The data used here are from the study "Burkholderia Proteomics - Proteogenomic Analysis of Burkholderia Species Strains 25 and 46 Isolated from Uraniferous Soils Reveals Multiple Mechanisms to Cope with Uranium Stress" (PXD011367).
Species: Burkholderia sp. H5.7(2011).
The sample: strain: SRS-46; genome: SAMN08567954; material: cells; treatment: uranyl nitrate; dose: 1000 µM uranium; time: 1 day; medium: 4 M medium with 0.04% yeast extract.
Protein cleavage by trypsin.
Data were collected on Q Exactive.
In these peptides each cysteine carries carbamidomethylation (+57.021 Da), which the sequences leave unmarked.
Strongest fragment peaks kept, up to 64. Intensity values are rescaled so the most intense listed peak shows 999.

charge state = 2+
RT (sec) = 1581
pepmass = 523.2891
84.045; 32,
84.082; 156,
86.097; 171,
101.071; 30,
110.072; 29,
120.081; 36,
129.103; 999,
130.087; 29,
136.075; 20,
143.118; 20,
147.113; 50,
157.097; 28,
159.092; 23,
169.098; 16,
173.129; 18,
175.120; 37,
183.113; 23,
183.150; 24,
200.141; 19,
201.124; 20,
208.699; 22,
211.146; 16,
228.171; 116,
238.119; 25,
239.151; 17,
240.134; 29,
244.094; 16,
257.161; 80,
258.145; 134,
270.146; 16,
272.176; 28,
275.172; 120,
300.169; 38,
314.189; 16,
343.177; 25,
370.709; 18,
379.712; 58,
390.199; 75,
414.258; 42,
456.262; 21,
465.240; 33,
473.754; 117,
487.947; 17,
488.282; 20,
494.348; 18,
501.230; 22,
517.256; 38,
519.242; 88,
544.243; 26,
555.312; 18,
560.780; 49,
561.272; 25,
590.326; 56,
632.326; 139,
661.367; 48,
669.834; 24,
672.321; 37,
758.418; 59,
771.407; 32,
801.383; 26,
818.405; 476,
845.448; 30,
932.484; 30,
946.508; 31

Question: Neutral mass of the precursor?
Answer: By the relation M = (m/z − 1.00728) × 2, M is 1044.564 Da.

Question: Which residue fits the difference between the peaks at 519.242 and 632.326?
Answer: With a residue mass of 113.084, leucine or isoleucine (L/I) matches the gap of 113.084.

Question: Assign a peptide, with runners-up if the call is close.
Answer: VKWLEDQK
Posterior probability: 0.99

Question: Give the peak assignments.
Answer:
mz,ion
147.113,y1
275.172,y2
390.199,y3
519.242,y4
632.326,y5
818.405,y6
946.508,y7
473.754,y7++
228.171,b2
771.407,b6
129.103,y1-H2O
130.087,y1-NH3
257.161,y2-H2O
258.145,y2-NH3
501.230,y4-H2O
801.383,y6-NH3
465.240,y7-NH3++
211.146,b2-NH3
244.094,internal-DQ
272.176,internal-WL-CO
300.169,internal-WL
544.243,internal-WLED
84.045,immonium E-H2O
84.082,immonium K-NH3
86.097,immonium L/I
101.071,immonium Q
159.092,immonium W
Probable co-eluting peptide: LSSPATLNSR, charge 2, m/z 523.29; its peaks: y1 175.120, b2 201.124, y5 590.326, y6 661.367, y7 758.418, y8 845.448, y9 932.484